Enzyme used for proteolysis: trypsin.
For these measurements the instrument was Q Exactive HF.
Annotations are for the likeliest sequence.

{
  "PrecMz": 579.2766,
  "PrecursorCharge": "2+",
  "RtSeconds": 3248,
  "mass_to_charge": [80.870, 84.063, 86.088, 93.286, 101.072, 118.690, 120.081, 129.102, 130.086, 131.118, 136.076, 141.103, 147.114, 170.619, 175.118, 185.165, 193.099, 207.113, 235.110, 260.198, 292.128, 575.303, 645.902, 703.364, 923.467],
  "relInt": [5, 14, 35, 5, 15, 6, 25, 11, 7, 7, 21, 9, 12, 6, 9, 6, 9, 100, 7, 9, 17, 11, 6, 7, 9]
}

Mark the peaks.
207.113 → a2
120.081 → immonium F
136.076 → immonium Y
292.128 → b3
101.072 → immonium Q
147.114 → y1
129.102 → y1-18
575.303 → y5
260.198 → y2
235.110 → b2
703.364 → y6
130.086 → y1-17

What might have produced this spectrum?
SFGYQADELK
Certainty: 0.99

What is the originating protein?
ABC transporter, ATP-binding/permease protein (SPD_1622, A0A0H2ZML2, Streptococcus pneumoniae), residues 212 to 221.

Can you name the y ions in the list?
y1, y2, y5 and y6.

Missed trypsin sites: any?
There are none.